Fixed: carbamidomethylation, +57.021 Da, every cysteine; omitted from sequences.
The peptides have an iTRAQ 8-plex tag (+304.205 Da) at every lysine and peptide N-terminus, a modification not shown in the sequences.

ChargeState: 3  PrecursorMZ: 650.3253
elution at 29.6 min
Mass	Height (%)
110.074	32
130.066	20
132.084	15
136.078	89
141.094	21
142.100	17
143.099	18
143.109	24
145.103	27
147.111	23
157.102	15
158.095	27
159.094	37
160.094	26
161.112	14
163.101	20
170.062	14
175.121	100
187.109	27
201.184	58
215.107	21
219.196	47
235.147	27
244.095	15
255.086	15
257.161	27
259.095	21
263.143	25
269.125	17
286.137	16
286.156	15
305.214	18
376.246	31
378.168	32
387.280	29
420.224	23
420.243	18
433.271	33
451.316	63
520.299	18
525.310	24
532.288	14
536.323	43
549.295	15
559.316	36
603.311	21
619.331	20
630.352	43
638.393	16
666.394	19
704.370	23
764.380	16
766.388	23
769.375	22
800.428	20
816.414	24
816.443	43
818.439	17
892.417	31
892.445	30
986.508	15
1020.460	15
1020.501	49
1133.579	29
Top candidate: AGTGGDEAGIWAGDLVR
How sure: 99%
Runners-up: none
Mods: only the fixed ones; Error: -21.3 ppm; Share of listed intensity explained: 30%; Cleavages seen: 8 of 16; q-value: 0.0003; Precursor neutral mass: 1947.954 Da
Fragment assignments: 175.121 y1; 559.316 y5; 630.352 y6; 816.443 y7; 376.246 b1; 433.271 b2; 892.445 b7; 1020.501 b9; 1133.579 b10; 158.095 y1-17; 257.161 y2-17; 244.095 internal-AGD; 159.094 immonium W; 305.214 cleaved tag

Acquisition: The specimen is from Arachis hypogaea. Experimental condition: run type: fraction series; material: shell; extract: high-pH reversed-phase peptide fraction; itraq channels: mixed treatment conditions. Proteins were subjected to digestion with trypsin. For these measurements the instrument was TripleTOF 5600.